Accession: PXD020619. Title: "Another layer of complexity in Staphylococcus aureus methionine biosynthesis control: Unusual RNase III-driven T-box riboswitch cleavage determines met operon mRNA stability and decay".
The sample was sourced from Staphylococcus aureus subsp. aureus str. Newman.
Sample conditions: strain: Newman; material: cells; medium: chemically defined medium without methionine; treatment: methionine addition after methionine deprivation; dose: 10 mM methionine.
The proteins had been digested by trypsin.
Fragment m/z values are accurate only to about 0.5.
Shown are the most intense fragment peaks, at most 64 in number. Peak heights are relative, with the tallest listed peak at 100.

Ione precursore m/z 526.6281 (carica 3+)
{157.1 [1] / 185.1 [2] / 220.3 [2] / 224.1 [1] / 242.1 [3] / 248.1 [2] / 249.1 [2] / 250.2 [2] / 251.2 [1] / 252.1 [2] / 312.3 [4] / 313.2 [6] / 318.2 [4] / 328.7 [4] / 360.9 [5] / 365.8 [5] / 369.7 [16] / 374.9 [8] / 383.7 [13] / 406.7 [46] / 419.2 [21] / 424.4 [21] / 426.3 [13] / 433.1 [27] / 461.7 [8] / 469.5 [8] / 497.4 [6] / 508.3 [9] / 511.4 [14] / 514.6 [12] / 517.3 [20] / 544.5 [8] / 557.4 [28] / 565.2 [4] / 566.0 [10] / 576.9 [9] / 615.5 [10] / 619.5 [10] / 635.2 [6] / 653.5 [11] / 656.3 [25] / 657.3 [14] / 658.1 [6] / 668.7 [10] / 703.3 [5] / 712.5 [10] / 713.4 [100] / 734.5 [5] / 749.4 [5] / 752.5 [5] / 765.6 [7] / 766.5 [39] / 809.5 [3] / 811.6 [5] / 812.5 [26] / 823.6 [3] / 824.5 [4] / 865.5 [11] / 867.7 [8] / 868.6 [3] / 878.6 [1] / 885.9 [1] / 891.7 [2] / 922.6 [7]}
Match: WK[Label:13C(6)15N(2)]NESIVGVMLASK[Label:13C(6)15N(2)] (confident)
Modifications: a heavy SILAC label on K2 and a heavy SILAC label on K14
Monoisotopic mass: 1576.8618 Da
Cleavages seen: 8 of 13
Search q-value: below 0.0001
Protein match: Phosphoribosylamine--glycine ligase (purD, P65895)
Position in protein: 319-332
Organism: Staphylococcus aureus
Measured neutral mass: 1576.862 Da
Order not fixed by the main ion series: W1-I6
Annotated peaks: 713.4 -> y7 | 406.7 -> y8²⁺ | 766.5 -> b6 | 557.4 -> y5 | 433.1 -> b7²⁺ | 812.5 -> y8 | 656.3 -> y6 | 424.4 -> b7-H2O²⁺ | 419.2 -> b3-H2O | 657.3 -> y6 isotope | 511.4 -> b9²⁺ | 426.3 -> y4 | 383.7 -> b6²⁺ | 865.5 -> b7 | 712.5 -> b13²⁺ | 619.5 -> y12-H2O²⁺ | 668.7 -> b12²⁺ | 576.9 -> b10²⁺ | 461.7 -> b8²⁺ | 922.6 -> b8 | 313.2 -> y3 | 749.4 -> b6-NH3 | 328.7 -> y6²⁺ | 242.1 -> y2